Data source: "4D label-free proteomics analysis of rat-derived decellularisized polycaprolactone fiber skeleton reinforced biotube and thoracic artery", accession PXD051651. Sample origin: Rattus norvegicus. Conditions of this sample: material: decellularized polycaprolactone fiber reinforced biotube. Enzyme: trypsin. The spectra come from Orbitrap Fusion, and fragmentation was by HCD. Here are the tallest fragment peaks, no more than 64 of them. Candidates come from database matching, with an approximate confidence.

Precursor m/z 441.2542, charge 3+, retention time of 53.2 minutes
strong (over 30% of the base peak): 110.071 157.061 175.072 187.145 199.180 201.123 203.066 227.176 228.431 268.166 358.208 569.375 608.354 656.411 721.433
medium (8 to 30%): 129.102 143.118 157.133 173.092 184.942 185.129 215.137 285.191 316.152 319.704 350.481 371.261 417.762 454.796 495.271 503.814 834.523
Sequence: SDIATILIHPNK
P(correct): 99%
Alternative assignments: none found
Precursor error: +0.5 ppm
Explained intensity: 41%
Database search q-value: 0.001
Organism: Rattus norvegicus
Neutral mass: 1320.741 Da
Fragment annotation:
mz,ion
358.208,y(3) +PNK
495.271,y(4) +H
608.354,y(5) +I
721.433,y(6) +L
834.523,y(7) +I
417.762,y(7)²⁺
503.814,y(9)²⁺ +AT
203.066,b(2) +SD
316.152,b(3) +I
129.102,y(1)-H2O
175.072,a(2)
110.071,H immonium